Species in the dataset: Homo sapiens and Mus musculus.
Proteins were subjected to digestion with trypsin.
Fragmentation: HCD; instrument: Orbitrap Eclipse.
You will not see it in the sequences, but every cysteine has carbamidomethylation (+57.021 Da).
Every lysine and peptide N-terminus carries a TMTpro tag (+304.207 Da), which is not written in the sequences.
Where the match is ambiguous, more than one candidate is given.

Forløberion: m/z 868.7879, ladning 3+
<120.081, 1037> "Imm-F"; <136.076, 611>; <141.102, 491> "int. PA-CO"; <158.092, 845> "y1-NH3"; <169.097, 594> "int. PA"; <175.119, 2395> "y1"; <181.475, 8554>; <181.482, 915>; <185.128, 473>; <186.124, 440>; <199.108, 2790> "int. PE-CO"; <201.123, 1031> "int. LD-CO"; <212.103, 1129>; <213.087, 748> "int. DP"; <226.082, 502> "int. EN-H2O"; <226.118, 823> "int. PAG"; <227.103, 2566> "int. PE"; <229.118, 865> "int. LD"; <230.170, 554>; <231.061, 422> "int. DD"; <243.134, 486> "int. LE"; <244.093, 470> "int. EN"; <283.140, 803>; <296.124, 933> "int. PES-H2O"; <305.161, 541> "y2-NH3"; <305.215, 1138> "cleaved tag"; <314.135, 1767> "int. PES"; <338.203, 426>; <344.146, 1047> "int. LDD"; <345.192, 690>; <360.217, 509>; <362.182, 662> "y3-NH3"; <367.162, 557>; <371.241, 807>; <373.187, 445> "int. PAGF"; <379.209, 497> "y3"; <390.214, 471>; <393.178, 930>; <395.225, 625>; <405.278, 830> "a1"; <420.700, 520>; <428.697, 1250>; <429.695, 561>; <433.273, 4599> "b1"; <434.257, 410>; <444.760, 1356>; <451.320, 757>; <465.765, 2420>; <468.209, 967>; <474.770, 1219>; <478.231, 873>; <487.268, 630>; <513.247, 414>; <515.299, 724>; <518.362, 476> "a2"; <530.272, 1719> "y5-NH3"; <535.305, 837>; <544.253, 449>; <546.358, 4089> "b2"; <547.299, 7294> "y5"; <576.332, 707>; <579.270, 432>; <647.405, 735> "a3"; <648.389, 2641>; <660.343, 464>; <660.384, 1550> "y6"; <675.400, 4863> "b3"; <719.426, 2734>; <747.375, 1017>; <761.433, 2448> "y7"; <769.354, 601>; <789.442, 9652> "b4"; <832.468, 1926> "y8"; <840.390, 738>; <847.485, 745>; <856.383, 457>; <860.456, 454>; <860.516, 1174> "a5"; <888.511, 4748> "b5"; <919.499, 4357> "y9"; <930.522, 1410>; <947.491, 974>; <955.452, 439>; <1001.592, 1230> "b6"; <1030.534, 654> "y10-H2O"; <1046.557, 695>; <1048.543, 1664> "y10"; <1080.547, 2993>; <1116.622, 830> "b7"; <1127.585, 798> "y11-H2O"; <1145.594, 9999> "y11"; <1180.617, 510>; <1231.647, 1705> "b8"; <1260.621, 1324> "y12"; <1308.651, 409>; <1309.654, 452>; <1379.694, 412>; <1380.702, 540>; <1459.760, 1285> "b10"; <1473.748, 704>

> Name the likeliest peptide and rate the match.
- QLENVLDDLDPESATLPAGFR	very high